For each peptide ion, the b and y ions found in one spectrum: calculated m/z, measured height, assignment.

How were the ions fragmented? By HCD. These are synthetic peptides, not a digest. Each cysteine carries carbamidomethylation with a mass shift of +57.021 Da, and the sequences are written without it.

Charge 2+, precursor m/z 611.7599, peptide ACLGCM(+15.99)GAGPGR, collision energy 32
* 175.119 / 6 y1
* 232.075 / 100 b2
* 232.140 / 3 y2
* 329.193 / 16 y3
* 345.159 / 8 b3
* 386.215 / 43 y4
* 402.181 / 4 b4
* 411.173 / 11 y8(2+)
* 439.684 / 4 y9(2+)
* 457.252 / 10 y5
* 496.226 / 20 y10(2+)
* 514.273 / 38 y6
* 562.211 / 1 b5
* 576.241 / 8 y11(2+)
* 661.309 / 20 y7
* 766.268 / 2 b7
* 821.339 / 19 y8
* 878.361 / 94 y9
* 991.445 / 54 y10

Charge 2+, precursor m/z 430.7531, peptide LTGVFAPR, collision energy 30
* 175.119 / 5 y1
* 215.139 / 25 b2
* 245.642 / 2 y4(2+)
* 272.172 / 8 y2
* 343.209 / 11 y3
* 371.229 / 1 b4
* 490.277 / 57 y4
* 589.346 / 10 y5
* 646.367 / 100 y6
* 747.415 / 42 y7

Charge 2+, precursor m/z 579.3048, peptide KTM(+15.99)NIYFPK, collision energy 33
* 147.113 / 15 y1
* 230.150 / 2 b2
* 244.166 / 100 y2
* 302.660 / 1 b5(2+)
* 391.234 / 16 y3
* 491.228 / 3 b4
* 554.297 / 8 y4
* 604.312 / 16 b5
* 667.381 / 2 y5
* 767.376 / 15 b6
* 781.424 / 5 y6
* 914.444 / 17 b7
* 928.460 / 5 y7
* 1011.497 / 1 b8
* 1029.507 / 9 y8

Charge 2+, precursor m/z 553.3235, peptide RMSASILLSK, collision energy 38
* 147.113 / 44 y1
* 234.145 / 61 y2
* 347.229 / 14 y3
* 446.218 / 3 b4
* 460.313 / 4 y4
* 480.271 / 2 b9(2+)
* 533.250 / 34 b5
* 646.334 / 100 b6
* 759.418 / 96 b7
* 872.502 / 23 b8
* 959.534 / 9 b9

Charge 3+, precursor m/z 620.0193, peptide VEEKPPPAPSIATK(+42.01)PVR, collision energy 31
* 175.119 / 7 y1
* 229.118 / 25 b2
* 271.176 / 1 y4(2+)
* 321.700 / 7 y5(2+)
* 340.684 / 14 b6(2+)
* 357.219 / 5 y6(2+)
* 358.161 / 7 b3
* 371.240 / 32 y3
* 389.211 / 7 b7(2+)
* 413.761 / 3 y7(2+)
* 424.729 / 9 b8(2+)
* 473.256 / 4 b9(2+)
* 486.256 / 4 b4
* 505.803 / 41 y9(2+)
* 516.772 / 5 b10(2+)
* 541.346 / 21 y4
* 583.309 / 6 b5
* 589.848 / 1 y11(2+)
* 638.375 / 16 y12(2+)
* 642.393 / 71 y5
* 680.361 / 5 b6
* 686.901 / 37 y13(2+)
* 713.430 / 100 y6
* 750.948 / 4 y14(2+)
* 815.470 / 7 y15(2+)
* 826.515 / 33 y7
* 848.451 / 75 b8
* 879.991 / 5 y16(2+)
* 913.547 / 42 y8
* 1010.599 / 33 y9
* 1032.536 / 16 b10
* 1081.636 / 5 y10
* 1145.620 / 3 b11
* 1178.689 / 5 y11
* 1216.657 / 1 b12
* 1275.742 / 4 y12

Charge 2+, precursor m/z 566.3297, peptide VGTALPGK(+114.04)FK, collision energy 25
* 147.113 / 1 y1
* 157.097 / 2 b2
* 258.145 / 4 b3
* 294.181 / 2 y2
* 329.182 / 7 b4
* 345.700 / 3 y5(2+)
* 402.242 / 2 y6(2+)
* 442.266 / 13 b5
* 488.285 / 3 y8(2+)
* 516.795 / 2 y9(2+)
* 593.341 / 3 y4
* 690.393 / 100 y5
* 803.477 / 14 y6
* 874.515 / 7 y7
* 975.562 / 2 y8
* 1032.584 / 4 y9

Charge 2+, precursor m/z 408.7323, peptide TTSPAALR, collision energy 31
* 175.119 / 7 y1
* 203.103 / 17 b2
* 264.169 / 55 y5(2+)
* 288.203 / 4 y2
* 307.685 / 5 y6(2+)
* 359.240 / 20 y3
* 430.277 / 39 y4
* 527.330 / 100 y5
* 614.362 / 99 y6
* 715.410 / 9 y7

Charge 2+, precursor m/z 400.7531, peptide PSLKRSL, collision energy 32
* 185.092 / 12 b2
* 219.134 / 1 y2
* 252.169 / 1 y4(2+)
* 308.711 / 2 y5(2+)
* 352.227 / 14 y6(2+)
* 375.235 / 7 y3
* 503.330 / 30 y4
* 616.414 / 35 y5
* 703.446 / 100 y6

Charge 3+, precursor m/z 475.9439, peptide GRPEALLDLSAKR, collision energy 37
* 175.119 / 39 y1
* 187.629 / 1 y3(2+)
* 214.130 / 10 b2
* 231.145 / 9 y4(2+)
* 256.135 / 5 b5(2+)
* 287.687 / 11 y5(2+)
* 303.214 / 7 y2
* 312.677 / 6 b6(2+)
* 345.201 / 3 y6(2+)
* 369.219 / 3 b7(2+)
* 374.251 / 19 y3
* 401.743 / 3 y7(2+)
* 426.732 / 1 b8(2+)
* 440.225 / 27 b4
* 461.283 / 78 y4
* 483.274 / 18 b9(2+)
* 511.262 / 87 b5
* 574.367 / 55 y5
* 624.346 / 100 b6
* 626.356 / 2 b12(2+)
* 689.394 / 74 y6
* 737.430 / 8 b7
* 802.478 / 22 y7
* 852.457 / 51 b8
* 915.562 / 1 y8

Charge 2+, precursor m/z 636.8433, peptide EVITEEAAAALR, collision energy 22
* 175.119 / 6 y1
* 229.118 / 49 b2
* 288.203 / 9 y2
* 342.202 / 23 b3
* 359.240 / 16 y3
* 415.722 / 2 y8(2+)
* 430.277 / 24 y4
* 443.250 / 10 b4
* 466.246 / 16 y9(2+)
* 501.314 / 30 y5
* 522.788 / 32 y10(2+)
* 572.352 / 34 y6
* 701.394 / 52 y7
* 772.372 / 6 b7
* 830.437 / 47 y8
* 843.409 / 4 b8
* 914.447 / 5 b9
* 931.484 / 100 y9
* 985.484 / 4 b10
* 1044.568 / 46 y10
* 1098.568 / 1 b11

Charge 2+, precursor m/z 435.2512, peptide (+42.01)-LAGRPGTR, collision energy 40
* 175.119 / 53 y1
* 215.624 / 10 y4(2+)
* 227.139 / 17 b2
* 276.167 / 2 y2
* 284.160 / 4 b3
* 293.675 / 2 y5(2+)
* 322.185 / 4 y6(2+)
* 333.188 / 7 y3
* 357.704 / 6 y7(2+)
* 430.241 / 100 y4
* 440.262 / 21 b4
* 594.336 / 3 b6
* 643.363 / 1 y6
* 695.383 / 4 b7
* 714.401 / 5 y7

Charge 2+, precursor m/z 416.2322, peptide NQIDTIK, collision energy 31
* 147.113 / 54 y1
* 243.109 / 26 b2
* 260.197 / 20 y2
* 356.193 / 4 b3
* 359.211 / 2 y6(2+)
* 361.245 / 31 y3
* 476.271 / 100 y4
* 589.356 / 81 y5

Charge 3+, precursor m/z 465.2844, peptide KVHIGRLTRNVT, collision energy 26
* 110.071 / 2 immonium H
* 120.066 / 3 y1
* 228.171 / 6 b2
* 365.230 / 3 b3
* 458.770 / 10 y8(2+)
* 515.312 / 20 y9(2+)
* 583.841 / 100 y10(2+)
* 633.375 / 52 y11(2+)

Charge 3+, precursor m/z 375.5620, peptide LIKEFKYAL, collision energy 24
* 132.102 / 25 y1
* 203.139 / 7 y2
* 227.175 / 8 b2
* 366.202 / 5 y3
* 449.755 / 64 y7(2+)
* 461.773 / 4 b7(2+)
* 484.313 / 4 b4
* 494.297 / 8 y4
* 497.292 / 24 b8(2+)
* 506.297 / 100 y8(2+)
* 631.381 / 3 b5
* 641.366 / 10 y5
* 759.476 / 2 b6
* 770.408 / 33 y6
* 898.503 / 6 y7